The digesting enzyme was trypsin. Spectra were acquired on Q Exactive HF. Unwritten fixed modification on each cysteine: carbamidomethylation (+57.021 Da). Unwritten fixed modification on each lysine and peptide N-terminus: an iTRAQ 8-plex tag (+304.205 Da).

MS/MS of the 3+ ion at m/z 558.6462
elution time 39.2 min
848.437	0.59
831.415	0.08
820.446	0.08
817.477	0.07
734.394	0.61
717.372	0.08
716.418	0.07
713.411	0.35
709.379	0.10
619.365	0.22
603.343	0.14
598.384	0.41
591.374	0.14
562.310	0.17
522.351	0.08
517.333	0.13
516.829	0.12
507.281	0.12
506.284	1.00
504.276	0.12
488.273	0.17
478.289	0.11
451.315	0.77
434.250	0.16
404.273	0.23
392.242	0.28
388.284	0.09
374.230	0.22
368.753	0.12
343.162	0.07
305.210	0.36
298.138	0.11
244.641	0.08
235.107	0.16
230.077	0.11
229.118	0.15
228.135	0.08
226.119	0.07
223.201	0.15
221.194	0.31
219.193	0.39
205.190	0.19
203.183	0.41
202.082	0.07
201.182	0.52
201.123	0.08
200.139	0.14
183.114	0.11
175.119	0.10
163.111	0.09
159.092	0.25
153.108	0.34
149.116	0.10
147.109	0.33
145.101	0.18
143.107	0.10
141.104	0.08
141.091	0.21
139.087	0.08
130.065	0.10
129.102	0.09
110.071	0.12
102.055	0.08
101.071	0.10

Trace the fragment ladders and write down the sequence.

The precursor has m/z 558.6462 and charge 3+, which gives a neutral mass of 1672.917 Da.

y ladder, starting at 19.018 for water plus a proton, read from the C-terminus:
y1 451.315: +432.297 = K(+304.21)
y2 598.384: +147.069 = F
y3 713.411: +115.027 = D
Gap from the last y ion to MH+: 960.51 = unidentified residues

b ladder as read from the N-terminus, with a proton (1.007) as the base:
b1 392.242: +391.235 = S with the terminal +304.21
b2 506.284: +114.042 = N
b3 619.365: +113.081 = L/I
b4 734.394: +115.029 = D
b5 848.437: +114.043 = N

From b 848.437, y 713.411 and the neutral mass: 113.08 = L/I

The peptide assignment is SNLDNIDFK, for which the calculated mass is 1672.925 Da. The ladders do not distinguish L from I.

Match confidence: very strong, 99%
Peaks accounted for:
tag ion 305.21
int(NLD) 343.16
b_1 392.24
y_1 451.32
a_2 478.29
b_2-H2O 488.27
b_2 506.28
a_3 591.37
y_2 598.38
b_3 619.37
y_3 713.41
b_4-NH3 717.37
b_4 734.39
a_5 820.45
b_5-NH3 831.42
b_5 848.44